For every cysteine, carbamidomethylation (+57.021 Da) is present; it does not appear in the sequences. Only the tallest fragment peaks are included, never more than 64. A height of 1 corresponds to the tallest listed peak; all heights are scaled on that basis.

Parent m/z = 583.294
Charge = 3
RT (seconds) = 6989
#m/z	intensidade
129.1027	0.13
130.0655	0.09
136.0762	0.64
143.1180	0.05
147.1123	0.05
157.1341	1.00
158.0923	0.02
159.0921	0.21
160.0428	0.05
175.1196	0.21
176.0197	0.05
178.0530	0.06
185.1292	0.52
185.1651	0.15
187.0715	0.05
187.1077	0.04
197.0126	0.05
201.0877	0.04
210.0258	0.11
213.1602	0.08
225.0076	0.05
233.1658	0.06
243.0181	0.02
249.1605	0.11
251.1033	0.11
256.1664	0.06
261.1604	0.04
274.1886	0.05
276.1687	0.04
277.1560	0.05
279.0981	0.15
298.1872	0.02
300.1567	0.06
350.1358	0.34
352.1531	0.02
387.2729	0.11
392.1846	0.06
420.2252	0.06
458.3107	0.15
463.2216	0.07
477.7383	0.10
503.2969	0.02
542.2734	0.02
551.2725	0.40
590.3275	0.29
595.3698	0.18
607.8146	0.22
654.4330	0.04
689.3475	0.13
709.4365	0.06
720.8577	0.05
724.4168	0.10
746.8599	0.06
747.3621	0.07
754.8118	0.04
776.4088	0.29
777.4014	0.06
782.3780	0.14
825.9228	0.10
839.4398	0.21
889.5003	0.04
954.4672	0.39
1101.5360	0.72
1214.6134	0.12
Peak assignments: imm Y at 136.0762, a(2) at 157.1341, y(1)-NH3 at 158.0923, y(1) at 175.1196, b(2) at 185.1292, internal LV-CO at 185.1651, internal AD at 187.0715, internal LV at 213.1602, internal LF-CO at 233.1658, internal YL-CO at 249.1605, internal DY-CO at 251.1033, b(3) at 256.1664, internal LF at 261.1604, y(2) at 274.1886, internal YL at 277.1560, internal DY at 279.0981, y(5)++ at 298.1872, internal LAD at 300.1567, internal ADY at 350.1358, y(3) at 387.2729, internal DYL at 392.1846, y(7)++ at 420.2252, y(4) at 458.3107, internal LADY at 463.2216, y(8)++ at 477.7383, y(9)++ at 551.2725, y(5) at 595.3698, y(10)++ at 607.8146, y(11)++ at 689.3475, y(6) at 724.4168, y(12)++ at 746.8599, y(12)++ isotope at 747.3621, y(13)++ at 782.3780, y(7) at 839.4398, y(8) at 954.4672, y(9) at 1101.5360, y(10) at 1214.6134
Potential peptides:
1. ALADYLFDDEHALVR 0.99
PTMs: none
Elemental formula: C79H118N20O25
Calculated monoisotopic mass: 1746.8577 Da
Intensity explained: 77%
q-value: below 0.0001

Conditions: Proteins were proteolysed with trypsin. Which instrument? Q Exactive.